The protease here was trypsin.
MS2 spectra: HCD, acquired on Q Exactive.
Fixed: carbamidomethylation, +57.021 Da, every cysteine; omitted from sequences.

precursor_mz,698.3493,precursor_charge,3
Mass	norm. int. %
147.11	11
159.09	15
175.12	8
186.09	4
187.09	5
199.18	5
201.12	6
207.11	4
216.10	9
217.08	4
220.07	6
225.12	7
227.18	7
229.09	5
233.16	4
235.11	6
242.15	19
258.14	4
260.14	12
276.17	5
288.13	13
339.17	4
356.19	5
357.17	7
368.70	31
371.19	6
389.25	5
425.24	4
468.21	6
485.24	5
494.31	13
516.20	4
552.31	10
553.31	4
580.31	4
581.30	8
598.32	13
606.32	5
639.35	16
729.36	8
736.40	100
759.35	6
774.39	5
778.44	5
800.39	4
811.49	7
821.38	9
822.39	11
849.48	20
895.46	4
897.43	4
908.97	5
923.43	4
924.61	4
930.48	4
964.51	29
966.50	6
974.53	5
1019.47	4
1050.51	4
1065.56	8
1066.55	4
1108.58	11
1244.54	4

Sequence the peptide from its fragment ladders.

With m/z 698.3493 and charge 3+, the precursor has a neutral mass of 2092.026 Da.

y ladder (C-terminus first), start = water + proton (19.018):
y1 175.12: +156.10 = R
y2 276.17: +101.05 = T
y3 389.25: +113.08 = L/I
y4 552.31: +163.06 = Y
y5 639.35: +87.04 = S
y6 736.40: +97.05 = P
y7 849.48: +113.08 = L/I
y8 964.51: +115.03 = D
y9 1065.56: +101.05 = T
From: last y ion; to: whole peptide (MH+); difference: 1027.47 = a stretch that the mass alone does not identify

b ladder, starting at 1.007 for a proton, read from the N-terminus:
b2 242.15: +241.14 = a gap (could be L/I + Q, in either order)
b3 371.19: +129.04 = E
b4 485.24: +114.05 = N
b5 598.32: +113.08 = L/I
b6 729.36: +131.04 = M
b7 800.39: +71.03 = A

From b 800.39, y 1065.56 and the neutral mass: 228.09 = a gap (could be M + P, or N + N, in either order)

Sequence with mass gaps: <gap 241.14>ENLMA<gap 228.09>TDLPSYLTR. L = Leu or Ile.

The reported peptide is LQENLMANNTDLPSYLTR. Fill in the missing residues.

LQ accounts for the 241.14 gap (calc. 241.143).
NN accounts for the 228.09 gap (calc. 228.086).
The peptide's calculated mass is 2092.026 Da.

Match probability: 99%
Ions assigned: [(175.12, "y1"), (276.17, "y2"), (389.25, "y3"), (552.31, "y4"), (639.35, "y5"), (736.40, "y6"), (368.70, "y6 2+"), (849.48, "y7"), (425.24, "y7 2+"), (964.51, "y8"), (1065.56, "y9"), (242.15, "b2"), (371.19, "b3"), (485.24, "b4"), (598.32, "b5"), (729.36, "b6"), (800.39, "b7"), (225.12, "b2-NH3"), (468.21, "b4-NH3"), (580.31, "b5-H2O"), (581.30, "b5-NH3"), (186.09, "internal AN"), (216.10, "internal NT"), (217.08, "internal TD"), (229.09, "internal NN"), (339.17, "internal ENL-H2O"), (357.17, "internal ENL")]